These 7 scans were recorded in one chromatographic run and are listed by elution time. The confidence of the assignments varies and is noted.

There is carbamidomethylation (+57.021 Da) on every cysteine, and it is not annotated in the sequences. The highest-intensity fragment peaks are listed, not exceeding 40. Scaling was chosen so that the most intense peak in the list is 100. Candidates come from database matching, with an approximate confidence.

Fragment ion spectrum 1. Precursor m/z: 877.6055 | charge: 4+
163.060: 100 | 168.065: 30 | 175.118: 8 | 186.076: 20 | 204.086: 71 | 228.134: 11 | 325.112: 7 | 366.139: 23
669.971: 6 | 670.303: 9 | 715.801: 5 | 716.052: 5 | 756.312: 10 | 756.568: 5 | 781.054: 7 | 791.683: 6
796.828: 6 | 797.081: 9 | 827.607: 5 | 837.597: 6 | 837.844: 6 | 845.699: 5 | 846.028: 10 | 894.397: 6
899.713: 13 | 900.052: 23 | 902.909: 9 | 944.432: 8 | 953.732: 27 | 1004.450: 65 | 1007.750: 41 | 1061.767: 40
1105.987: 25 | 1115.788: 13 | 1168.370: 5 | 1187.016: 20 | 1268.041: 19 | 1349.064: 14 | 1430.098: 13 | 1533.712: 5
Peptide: none found

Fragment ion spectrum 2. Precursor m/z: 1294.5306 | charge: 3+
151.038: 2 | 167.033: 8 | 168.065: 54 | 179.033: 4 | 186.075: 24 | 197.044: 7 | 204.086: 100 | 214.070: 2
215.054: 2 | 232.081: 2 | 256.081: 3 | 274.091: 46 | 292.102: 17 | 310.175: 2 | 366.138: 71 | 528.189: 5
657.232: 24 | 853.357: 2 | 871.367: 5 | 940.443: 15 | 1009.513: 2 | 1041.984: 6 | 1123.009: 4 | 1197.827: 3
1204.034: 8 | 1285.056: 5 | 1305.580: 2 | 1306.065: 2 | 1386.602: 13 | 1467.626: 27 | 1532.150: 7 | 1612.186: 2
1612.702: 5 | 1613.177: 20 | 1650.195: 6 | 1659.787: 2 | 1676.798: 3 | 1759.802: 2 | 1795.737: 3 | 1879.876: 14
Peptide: unassigned

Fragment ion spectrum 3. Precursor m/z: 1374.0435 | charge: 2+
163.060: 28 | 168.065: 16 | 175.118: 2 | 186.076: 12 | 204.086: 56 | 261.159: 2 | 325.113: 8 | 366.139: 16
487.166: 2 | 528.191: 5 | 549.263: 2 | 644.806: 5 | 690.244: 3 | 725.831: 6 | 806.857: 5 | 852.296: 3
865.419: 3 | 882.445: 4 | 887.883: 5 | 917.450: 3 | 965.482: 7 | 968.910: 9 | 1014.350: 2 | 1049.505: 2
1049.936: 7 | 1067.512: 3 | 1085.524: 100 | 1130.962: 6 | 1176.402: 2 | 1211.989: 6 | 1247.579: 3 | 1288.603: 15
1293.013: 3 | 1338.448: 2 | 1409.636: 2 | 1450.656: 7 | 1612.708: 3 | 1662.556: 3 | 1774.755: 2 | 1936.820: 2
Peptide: LFFEGN(HexNAc2Hex9)R
ID confidence: 0.90
Elemental formula: C111H175N13O66
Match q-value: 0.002
Peak annotations: Y1 at 1085.524; oxonium HexNAc at 204.086; oxonium HexHexNAc at 366.139; oxonium HexNAc-2H2O at 168.065; Y2 at 1288.603; oxonium HexNAc-H2O at 186.076; Y3 at 1450.656; Y3(2+) at 725.831; Y2(2+) at 644.806; oxonium Hex2HexNAc at 528.191; Y4(2+) at 806.857; Y5(2+) at 887.883; Y0 at 882.445; Y4 at 1612.708; y1 at 175.118; b2 at 261.159; Y5 at 1774.755

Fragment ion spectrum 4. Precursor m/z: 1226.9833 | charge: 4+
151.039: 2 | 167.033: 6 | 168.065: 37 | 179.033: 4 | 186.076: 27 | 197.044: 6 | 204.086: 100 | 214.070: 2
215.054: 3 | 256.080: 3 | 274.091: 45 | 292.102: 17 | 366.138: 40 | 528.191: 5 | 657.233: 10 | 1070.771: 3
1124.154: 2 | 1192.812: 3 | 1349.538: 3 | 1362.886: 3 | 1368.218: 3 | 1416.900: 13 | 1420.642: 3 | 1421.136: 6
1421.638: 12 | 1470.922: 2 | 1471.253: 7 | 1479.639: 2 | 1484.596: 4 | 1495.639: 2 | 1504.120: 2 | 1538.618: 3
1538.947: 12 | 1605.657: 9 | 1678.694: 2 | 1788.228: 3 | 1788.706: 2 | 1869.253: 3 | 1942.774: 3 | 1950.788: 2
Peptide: no peptide assigned

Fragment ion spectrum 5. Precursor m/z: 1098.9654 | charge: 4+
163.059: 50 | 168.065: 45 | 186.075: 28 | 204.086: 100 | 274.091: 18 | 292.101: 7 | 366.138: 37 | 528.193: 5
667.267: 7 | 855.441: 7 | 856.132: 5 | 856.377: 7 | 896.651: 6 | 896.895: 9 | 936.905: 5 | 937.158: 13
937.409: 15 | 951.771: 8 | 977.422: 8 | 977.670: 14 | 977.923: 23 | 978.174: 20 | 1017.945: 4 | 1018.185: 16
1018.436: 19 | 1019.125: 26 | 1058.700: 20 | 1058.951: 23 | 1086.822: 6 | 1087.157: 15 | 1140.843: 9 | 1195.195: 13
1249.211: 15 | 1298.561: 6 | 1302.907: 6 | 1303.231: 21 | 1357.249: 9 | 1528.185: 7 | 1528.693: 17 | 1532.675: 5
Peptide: no peptide assigned

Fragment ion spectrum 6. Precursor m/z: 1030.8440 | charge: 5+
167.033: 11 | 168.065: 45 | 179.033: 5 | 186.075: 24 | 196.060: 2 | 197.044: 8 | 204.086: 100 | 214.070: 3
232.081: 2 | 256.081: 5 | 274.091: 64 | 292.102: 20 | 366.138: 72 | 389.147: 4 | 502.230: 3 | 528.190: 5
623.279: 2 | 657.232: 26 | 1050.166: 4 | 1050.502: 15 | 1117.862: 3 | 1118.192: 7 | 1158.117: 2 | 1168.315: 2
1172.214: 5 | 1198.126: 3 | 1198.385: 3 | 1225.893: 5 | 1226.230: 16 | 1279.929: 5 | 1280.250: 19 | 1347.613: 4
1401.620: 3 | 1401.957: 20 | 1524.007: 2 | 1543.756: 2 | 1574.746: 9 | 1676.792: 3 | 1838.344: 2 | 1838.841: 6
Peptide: unidentified

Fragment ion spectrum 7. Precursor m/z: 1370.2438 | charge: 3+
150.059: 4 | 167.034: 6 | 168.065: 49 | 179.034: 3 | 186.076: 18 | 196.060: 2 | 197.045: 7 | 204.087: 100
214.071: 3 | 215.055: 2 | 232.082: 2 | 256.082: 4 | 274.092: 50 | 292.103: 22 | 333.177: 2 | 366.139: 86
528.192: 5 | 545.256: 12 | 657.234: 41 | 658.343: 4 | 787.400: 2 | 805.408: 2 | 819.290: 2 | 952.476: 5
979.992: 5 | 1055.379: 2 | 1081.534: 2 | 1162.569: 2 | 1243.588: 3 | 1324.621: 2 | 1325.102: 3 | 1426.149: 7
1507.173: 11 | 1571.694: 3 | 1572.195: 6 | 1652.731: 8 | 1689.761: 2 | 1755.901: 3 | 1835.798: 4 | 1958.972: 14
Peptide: YLGNATAIFFLPDEGK plus an N-glycan near 2353 Da; its composition is open
ID confidence: 0.90
Peak annotations: oxonium HexNAc at 204.087; oxonium HexHexNAc at 366.139; oxonium HexNAc-2H2O at 168.065; oxonium HexNAc-H2O at 186.076; Y1 at 1958.972; y5 at 545.256; y8 at 952.476; oxonium Hex2HexNAc at 528.192; Y1(2+) at 979.992; y6 at 658.343; Y0 at 1755.901; Y4(2+) at 1243.588; Y5(2+) at 1324.621; b10-NH3 at 1081.534; y7 at 805.408; b8-NH3 at 787.400; y3 at 333.177

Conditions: Digested with trypsin. The spectra were recorded with HCD fragmentation.